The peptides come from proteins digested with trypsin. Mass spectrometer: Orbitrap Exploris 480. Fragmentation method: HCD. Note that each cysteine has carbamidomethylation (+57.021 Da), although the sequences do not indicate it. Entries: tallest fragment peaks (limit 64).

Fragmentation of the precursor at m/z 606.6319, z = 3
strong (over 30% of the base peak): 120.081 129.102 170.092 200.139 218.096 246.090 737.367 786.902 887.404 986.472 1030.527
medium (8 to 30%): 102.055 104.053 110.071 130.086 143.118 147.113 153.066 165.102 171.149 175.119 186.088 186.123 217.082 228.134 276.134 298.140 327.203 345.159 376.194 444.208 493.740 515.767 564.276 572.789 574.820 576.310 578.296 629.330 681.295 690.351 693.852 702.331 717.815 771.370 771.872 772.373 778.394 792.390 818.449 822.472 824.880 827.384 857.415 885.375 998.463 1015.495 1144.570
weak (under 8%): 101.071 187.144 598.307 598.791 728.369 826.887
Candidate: NMVSEINPDKNSLGSRG
Chance of being right: 99%
Formula: C73H124N24O28S
Calculated monoisotopic mass: 1816.8738 Da
Precursor mass error: +0.1 ppm
Order not shown by the fragments: N1-M2, P8-D9, S12-L13, G14-G17
Fragment annotation:
y4+: 376.194
y6+ +SL: 576.310
y7+ +N: 690.351
y8+ +K: 818.449
y10+ +PD: 1030.527
y10++: 515.767
y11+ +N: 1144.570
y11++: 572.789
y12++ +I: 629.330
y13++ +E: 693.852
y14++ +S: 737.367
y15++ +V: 786.902
b2+ +NM: 246.090
b3+ +V: 345.159
y11-NH3++: 564.276
y14-H2O++: 728.369
y15-NH3++: 778.394
a2+: 218.096
internal IN-CO: 200.139
internal SE: 217.082
internal IN: 228.134
internal SEIN: 444.208
imm E: 102.055
imm M: 104.053